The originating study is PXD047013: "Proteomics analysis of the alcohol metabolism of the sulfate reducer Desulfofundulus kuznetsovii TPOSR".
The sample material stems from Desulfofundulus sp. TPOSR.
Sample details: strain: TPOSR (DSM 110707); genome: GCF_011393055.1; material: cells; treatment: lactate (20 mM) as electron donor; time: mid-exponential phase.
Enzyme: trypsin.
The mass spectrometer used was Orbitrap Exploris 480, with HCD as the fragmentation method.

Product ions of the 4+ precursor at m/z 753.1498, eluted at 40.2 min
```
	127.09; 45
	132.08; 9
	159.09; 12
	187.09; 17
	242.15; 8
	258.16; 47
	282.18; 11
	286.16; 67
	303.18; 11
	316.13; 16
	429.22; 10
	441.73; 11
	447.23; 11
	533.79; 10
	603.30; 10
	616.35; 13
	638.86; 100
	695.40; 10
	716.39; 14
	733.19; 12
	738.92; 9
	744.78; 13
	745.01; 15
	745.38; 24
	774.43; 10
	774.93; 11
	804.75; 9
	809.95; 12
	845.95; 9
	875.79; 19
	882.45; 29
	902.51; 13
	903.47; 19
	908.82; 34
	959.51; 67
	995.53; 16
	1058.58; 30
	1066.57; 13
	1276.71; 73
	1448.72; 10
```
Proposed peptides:
* VWVNVDRYGNTSAASIPLALHEALT[+27.9949]AGR	0.85
* other	0.15
Modifications: formylation on T25; Elemental formula: C133H209N39O41; Precursor mass error: +7.7 ppm; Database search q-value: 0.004; From protein: Beta-ketoacyl-[acyl-carrier-protein] synthase III (fabH, A0A6N7IQA1); Protein positions: 278-305; Observed mass: 3008.570 Da; Residues the ladder does not order: V1-W2, N4-V5, D6-S12, P17-L18, A23-T25, A26-R28
Assignments: 159.09 imm(W); 258.16 a2; 282.18 int PLA; 286.16 b2; 303.18 y3; 441.73 y8^2; 533.79 y10^2; 616.35 y6; 638.86 y12^2; 695.40 y13^2; 738.92 y14^2; 745.38 y7; 774.43 y15^2; 774.93 y15^2 M+1; 804.75 y23^3; 809.95 y16^2; 875.79 y25^3; 882.45 y8; 908.82 y26^3; 995.53 y9; 1066.57 y10; 1276.71 y12